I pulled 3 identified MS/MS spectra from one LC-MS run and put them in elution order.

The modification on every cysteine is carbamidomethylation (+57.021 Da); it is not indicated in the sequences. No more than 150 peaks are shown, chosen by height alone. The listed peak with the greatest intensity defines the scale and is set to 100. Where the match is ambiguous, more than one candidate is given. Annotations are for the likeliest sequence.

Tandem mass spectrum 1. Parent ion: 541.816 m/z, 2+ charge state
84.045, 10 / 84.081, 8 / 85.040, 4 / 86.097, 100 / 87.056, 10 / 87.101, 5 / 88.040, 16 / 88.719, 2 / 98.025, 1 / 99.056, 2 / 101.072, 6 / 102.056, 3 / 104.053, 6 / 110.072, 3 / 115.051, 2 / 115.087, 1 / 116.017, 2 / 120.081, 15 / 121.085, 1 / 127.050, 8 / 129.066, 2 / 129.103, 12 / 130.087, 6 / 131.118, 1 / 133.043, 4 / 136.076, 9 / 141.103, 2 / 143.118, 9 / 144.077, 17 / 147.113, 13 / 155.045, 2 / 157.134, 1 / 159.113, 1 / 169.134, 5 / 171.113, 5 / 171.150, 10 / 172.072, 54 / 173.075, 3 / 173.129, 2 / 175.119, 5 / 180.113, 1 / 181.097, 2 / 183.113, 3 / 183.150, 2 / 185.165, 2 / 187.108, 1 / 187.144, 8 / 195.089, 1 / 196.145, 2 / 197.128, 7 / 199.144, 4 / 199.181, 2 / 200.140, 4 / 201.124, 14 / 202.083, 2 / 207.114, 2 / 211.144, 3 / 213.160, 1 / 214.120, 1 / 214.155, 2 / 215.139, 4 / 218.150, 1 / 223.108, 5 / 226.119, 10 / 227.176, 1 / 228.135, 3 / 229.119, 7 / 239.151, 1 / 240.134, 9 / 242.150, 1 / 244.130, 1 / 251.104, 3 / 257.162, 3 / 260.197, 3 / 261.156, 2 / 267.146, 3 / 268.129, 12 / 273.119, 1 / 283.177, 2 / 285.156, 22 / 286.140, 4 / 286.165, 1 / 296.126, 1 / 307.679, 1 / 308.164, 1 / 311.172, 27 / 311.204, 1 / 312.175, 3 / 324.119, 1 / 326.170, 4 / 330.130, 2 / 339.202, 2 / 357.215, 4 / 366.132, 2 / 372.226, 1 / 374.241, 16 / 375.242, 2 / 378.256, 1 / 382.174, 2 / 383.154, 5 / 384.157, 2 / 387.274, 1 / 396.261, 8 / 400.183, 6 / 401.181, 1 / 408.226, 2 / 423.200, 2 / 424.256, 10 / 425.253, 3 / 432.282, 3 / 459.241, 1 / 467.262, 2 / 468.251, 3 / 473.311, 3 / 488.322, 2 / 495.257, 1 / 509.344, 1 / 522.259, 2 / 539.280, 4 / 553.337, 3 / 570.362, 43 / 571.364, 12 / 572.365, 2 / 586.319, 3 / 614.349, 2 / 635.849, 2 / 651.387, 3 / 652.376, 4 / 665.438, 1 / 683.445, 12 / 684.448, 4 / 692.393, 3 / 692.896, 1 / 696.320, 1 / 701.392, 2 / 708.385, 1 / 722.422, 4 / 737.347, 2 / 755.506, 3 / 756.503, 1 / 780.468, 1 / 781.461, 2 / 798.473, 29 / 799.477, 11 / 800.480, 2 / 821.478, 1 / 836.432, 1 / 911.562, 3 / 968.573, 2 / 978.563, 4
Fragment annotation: 147.113: y1, 260.197: y2, 374.241: y3, 473.311: y4, 570.362: y5, 683.445: y6, 798.473: y7, 911.562: y8, 968.573: y9, 172.072: b2, 285.156: b3, 400.183: b4, 129.103: y1-18, 130.087: y1-17, 357.215: y3-17, 553.337: y5-17, 780.468: y7-18, 155.045: b2-17, 267.146: b3-18, 268.129: b3-17, 382.174: b4-18, 383.154: b4-17, 495.257: b5-18, 87.056: a1, 144.077: a2, 257.162: a3, 143.118: int(GI-28), 169.134: int(PV-28), 171.113: int(GI), 183.150: int(LP-28), 197.128: int(PV), 200.140: int(NI-28), 201.124: int(ID-28), 211.144: int(LP), 214.120: int(VN), 228.135: int(NI), 229.119: int(ID), 286.140: int(GID), 311.172: int(PVN), 326.170: int(DLP), 424.256: int(LPVN), 84.081: imm K-17, 86.097: imm L/I, 88.040: imm D, 87.101: imm L/I+i, 173.075: b2+i, 312.175: int(PVN)+i, 375.242: y3+i, 384.157: b4-17+i, 571.364: y5+i, 572.365: y5+2i, 684.448: y6+i, 799.477: y7+i, 800.480: y7+2i
Potential peptides:
  NGIDLPVNIK [very high, 99%]
Molecular formula: C48H83N13O15
Calculated mass: 1081.6132 Da
Bonds covered: 9 of 9
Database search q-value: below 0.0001
Precursor neutral mass: 1081.617 Da

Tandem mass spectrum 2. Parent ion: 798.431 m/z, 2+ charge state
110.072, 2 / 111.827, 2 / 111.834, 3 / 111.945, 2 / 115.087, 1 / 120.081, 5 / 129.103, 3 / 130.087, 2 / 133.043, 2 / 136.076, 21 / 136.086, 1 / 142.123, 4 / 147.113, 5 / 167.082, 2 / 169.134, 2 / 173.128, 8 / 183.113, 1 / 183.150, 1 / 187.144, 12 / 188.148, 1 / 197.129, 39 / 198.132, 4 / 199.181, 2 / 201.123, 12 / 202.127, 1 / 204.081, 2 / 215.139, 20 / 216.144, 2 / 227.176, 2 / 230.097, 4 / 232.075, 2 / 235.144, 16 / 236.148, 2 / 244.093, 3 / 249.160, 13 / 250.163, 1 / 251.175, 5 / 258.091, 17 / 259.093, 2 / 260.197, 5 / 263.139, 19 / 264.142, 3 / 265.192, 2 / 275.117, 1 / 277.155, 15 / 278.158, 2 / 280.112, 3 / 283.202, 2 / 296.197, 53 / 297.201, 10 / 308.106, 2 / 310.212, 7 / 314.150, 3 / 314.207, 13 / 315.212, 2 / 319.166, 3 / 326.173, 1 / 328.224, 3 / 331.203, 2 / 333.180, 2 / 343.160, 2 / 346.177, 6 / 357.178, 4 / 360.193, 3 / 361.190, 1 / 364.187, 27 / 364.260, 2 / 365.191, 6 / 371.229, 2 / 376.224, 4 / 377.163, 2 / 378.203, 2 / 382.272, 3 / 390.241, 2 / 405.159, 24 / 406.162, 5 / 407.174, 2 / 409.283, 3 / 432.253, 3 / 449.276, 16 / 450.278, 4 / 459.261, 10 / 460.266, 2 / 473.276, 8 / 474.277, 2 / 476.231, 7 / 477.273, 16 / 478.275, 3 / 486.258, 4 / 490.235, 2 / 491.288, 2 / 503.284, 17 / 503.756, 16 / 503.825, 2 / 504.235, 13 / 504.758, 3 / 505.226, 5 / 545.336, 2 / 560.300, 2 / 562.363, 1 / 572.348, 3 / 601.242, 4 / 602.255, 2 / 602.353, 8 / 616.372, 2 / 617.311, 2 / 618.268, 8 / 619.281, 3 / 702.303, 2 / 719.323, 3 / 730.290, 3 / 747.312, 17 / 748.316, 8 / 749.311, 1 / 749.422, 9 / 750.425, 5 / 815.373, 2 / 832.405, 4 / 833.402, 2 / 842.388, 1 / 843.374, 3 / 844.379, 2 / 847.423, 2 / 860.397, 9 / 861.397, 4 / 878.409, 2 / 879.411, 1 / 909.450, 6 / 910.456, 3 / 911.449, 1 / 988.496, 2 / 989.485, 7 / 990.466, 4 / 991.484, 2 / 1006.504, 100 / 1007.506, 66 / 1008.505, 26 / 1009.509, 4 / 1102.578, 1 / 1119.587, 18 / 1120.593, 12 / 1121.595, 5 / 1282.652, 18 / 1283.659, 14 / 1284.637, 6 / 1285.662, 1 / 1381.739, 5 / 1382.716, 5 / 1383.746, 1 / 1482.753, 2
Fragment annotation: 147.113: y1, 260.197: y2, 503.284: y4, 602.353: y5, 749.422: y6, 909.450: y7, 1006.504: y8, 503.756: y8^2, 1119.587: y9, 560.300: y9^2, 1282.652: y10, 215.139: b2, 314.207: b3, 477.273: b4, 129.103: y1-18, 130.087: y1-17, 371.229: y3-18, 486.258: y4-17, 988.496: y8-18, 989.485: y8-17, 197.129: b2-18, 296.197: b3-18, 459.261: b4-18, 572.348: b5-18, 187.144: a2, 449.276: a4, 173.128: int(TV-28), 183.113: int(TV-18), 201.123: int(TV), 230.097: int(PC-28), 235.144: int(VY-28), 244.093: int(NE), 249.160: int(YL-28), 258.091: int(PC), 263.139: int(VY), 277.155: int(YL), 280.112: int(CF-28), 308.106: int(CF), 343.160: int(VNE), 346.177: int(TVY-18), 357.178: int(NEL), 361.190: int(FVN), 364.187: int(TVY), 376.224: int(VYL), 405.159: int(PCF), 407.174: int(CFV), 473.276: int(VYLP), 618.268: int(PCFVN), 747.312: int(PCFVNE), 120.081: imm F, 133.043: imm C(cam), 136.076: imm Y, 188.148: a2+i, 198.132: b2-18+i, 202.127: int(TV)+i, 216.144: b2+i, 236.148: int(VY-28)+i, 250.163: int(YL-28)+i, 259.093: int(PC)+i, 264.142: int(VY)+i, 278.158: int(YL)+i, 297.201: b3-18+i, 315.212: b3+i, 365.191: int(TVY)+i, 406.162: int(PCF)+i, 450.278: a4+i, 460.266: b4-18+i, 474.277: int(VYLP)+i, 478.275: b4+i, 748.316: int(PCFVNE)+i, 750.425: y6+i, 910.456: y7+i, 1007.506: y8+i, 1008.505: y8+2i, 1009.509: y8+3i, 1120.593: y9+i, 1121.595: y9+2i, 1283.659: y10+i
Potential peptides:
  ITVYLPCFVNELK [very high, 99%]
Molecular formula: C75H118N16O20S
Calculated mass: 1594.8429 Da
Bonds covered: 10 of 12
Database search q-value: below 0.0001
Precursor neutral mass: 1594.847 Da

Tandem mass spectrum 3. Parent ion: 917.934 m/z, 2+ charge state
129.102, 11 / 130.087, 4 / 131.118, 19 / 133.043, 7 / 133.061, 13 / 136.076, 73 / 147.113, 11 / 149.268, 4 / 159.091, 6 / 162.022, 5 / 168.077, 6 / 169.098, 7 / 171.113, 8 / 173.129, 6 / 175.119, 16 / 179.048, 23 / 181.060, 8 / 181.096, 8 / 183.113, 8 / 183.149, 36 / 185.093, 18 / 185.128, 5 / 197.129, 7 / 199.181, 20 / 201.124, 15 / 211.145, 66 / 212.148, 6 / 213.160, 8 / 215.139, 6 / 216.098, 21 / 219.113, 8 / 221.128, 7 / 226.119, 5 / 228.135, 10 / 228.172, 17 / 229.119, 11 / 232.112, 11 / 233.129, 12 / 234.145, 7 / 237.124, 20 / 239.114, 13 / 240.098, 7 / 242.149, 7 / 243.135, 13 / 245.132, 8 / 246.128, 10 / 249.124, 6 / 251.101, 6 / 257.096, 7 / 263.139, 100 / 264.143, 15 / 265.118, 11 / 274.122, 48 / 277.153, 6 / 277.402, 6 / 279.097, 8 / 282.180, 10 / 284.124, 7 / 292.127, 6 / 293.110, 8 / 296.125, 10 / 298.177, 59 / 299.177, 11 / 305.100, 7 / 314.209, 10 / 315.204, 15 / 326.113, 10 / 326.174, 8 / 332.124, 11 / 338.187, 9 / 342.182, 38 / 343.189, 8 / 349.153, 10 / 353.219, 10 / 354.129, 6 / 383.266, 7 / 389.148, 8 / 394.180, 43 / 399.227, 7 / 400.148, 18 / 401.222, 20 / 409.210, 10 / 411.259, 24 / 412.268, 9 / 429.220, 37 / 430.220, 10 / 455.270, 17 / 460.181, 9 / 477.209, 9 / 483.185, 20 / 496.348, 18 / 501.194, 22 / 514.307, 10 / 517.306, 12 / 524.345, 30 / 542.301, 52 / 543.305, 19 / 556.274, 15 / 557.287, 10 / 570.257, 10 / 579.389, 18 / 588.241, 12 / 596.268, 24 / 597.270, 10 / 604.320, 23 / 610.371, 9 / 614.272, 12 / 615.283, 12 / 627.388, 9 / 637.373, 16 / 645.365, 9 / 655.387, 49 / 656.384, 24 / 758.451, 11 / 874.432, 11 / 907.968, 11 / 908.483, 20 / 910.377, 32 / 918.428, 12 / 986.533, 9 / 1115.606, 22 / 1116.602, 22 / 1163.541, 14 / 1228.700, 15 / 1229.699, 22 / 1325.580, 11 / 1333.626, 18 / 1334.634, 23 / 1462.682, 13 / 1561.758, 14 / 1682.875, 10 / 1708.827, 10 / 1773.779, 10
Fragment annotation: 147.113: y1, 409.210: y3, 556.274: y4, 1163.541: y9, 1333.626: y11, 1462.682: y12, 1561.758: y13, 274.122: b2, 129.102: y1-18, 130.087: y1-17, 246.128: a2, 133.043: imm C(cam), 136.076: imm Y, 1334.634: y11+i
Potential peptides:
  LCVEGLDLSYEFFDK [high, 90%]
Molecular formula: C84H123N17O27S
Calculated mass: 1833.8495 Da
Bonds covered: 7 of 14
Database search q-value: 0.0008
Precursor neutral mass: 1833.853 Da
Probably co-isolated: QGYQQLDEIIQGLTAR (2+, m/z 916.98): 175.119: y1, 349.153: b3, 477.209: b4, 645.365: y6, 758.451: y7, 1115.606: y10, 1228.700: y11

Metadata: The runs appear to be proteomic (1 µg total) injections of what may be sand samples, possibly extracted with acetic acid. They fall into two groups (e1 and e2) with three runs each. Protein digestion was performed with trypsin. These are HCD spectra.